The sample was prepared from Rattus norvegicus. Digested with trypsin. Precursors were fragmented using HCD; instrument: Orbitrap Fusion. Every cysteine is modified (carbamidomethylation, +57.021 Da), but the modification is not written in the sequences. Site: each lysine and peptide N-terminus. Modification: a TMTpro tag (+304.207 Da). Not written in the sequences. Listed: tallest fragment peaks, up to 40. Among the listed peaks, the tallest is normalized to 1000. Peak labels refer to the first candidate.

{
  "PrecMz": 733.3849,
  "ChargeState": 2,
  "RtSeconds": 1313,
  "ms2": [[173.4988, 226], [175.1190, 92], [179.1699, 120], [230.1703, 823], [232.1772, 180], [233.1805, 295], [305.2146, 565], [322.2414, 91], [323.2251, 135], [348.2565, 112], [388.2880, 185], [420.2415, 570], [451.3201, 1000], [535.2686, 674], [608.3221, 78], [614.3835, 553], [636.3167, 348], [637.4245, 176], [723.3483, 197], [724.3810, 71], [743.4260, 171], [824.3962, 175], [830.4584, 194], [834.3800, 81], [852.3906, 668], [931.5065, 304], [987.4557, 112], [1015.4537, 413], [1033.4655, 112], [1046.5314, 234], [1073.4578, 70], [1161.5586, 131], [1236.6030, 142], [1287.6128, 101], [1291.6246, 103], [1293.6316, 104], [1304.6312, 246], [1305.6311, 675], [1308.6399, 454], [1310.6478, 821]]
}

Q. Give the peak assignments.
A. y1 +K (451.3201), y2 +Y (614.3835), y3 +E (743.4260), y4 +S (830.4584), y5 +T (931.5065), y6 +D (1046.5314), b1 +D (420.2415), b2 +D (535.2686), b3 +T (636.3167), b4 +S (723.3483), b5 +E (852.3906), b6 +Y (1015.4537), b5-H2O (834.3800), a3 (608.3221), a5 (824.3962), a6 (987.4557), precursor-H2O(2+) (724.3810), tag ion (305.2146)

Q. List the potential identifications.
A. DDTSEYK
P(correct): 99%

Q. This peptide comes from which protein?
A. Son of sevenless homolog 1 (Drosophila) (Sos1, A6H9Q3), residues 505 to 511.